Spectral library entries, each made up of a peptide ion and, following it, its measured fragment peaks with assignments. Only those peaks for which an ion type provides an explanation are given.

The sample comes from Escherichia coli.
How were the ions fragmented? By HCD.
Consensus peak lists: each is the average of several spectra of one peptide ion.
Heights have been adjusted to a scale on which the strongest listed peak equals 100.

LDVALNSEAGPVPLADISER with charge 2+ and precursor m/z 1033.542
175.119 18 y1
183.149 11 int(PL-CO)
201.123 8 a2
202.082 5 int(NS)
211.144 11 int(PL)
226.118 9 int(AGP)
228.134 10 int(LN)
229.118 12 b2
286.139 19 int(DVA)
328.186 28 b3
371.231 8 a4
391.193 15 y3
397.209 10 int(PLAD)
399.224 38 b4
413.240 9 int(LADI)
484.313 8 a5
504.276 30 y4
512.307 11 b5
609.330 8 b6-NH3
619.305 14 y5
690.343 16 y6
900.479 100 y8
1096.600 56 y10
1153.621 94 y11
1224.658 65 y12
1353.701 24 y13
1440.731 35 y14
1554.769 44 y15
Confidence in the match: confident

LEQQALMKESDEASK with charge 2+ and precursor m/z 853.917
101.071 61 imm Q
102.055 19 imm E
129.102 100 y1-H2O
130.086 33 y1-NH3
147.113 43 y1
200.103 6 int(QA)
203.066 4 int(SD)
215.139 42 a2
216.134 14 y2-H2O
234.145 53 y2
240.098 44 int(EQ-H2O)
243.134 38 b2
245.077 9 int(DE)
257.124 31 int(QQ)
258.108 12 int(EQ)
260.143 5 int(MK)
305.181 26 y3
313.187 11 int(QAL)
328.162 10 int(QQA)
343.198 4 a3
368.155 16 int(EQQ-H2O)
371.192 21 b3
386.167 7 int(EQQ)
416.213 12 y4-H2O
434.224 25 y4
460.203 4 int(KESD)
499.251 12 b4
549.252 8 y5
552.278 9 b5-H2O
570.287 26 b5
636.281 24 y6
724.346 32 y13-NH3(2+)
747.314 12 y7-H2O
765.325 33 y7
875.407 6 y8-H2O
893.419 36 y8
1024.459 41 y9
1137.542 34 y10
1208.579 32 y11
1319.611 11 y12-NH3
Confidence in the match: confident

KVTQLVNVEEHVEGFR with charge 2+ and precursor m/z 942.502
175.119 21 y1
228.171 7 b2
230.113 31 int(TQ)
242.150 5 int(QL)
311.172 6 int(VTQ-H2O)
329.182 6 int(VTQ)
329.219 8 b3
343.198 31 int(TQL)
379.208 32 y3
440.251 9 b4-NH3
457.279 5 b4
508.251 20 y4
542.366 18 a5
553.338 9 b5-NH3
570.362 17 b5
607.320 13 y5
641.434 10 a6
652.408 5 b6-NH3
669.430 21 b6
714.366 7 y12(2+)
744.378 31 y6
783.474 7 b7
820.410 7 y14-NH3(2+)
828.920 31 y14(2+)
873.420 24 y7
882.546 9 b8
933.500 17 parent-H2O(2+)
933.991 39 parent-NH3(2+)
1002.463 54 y8
1101.531 31 y9
1140.629 6 b10
1198.547 11 y10-NH3
1215.574 100 y10
1277.683 5 b11
1314.643 84 y11
1376.754 6 b12
1427.729 43 y12
1505.793 6 b13
1538.767 5 y13-NH3
1555.788 17 y13
1656.836 23 y14
1755.901 5 y15
Confidence in the match: confident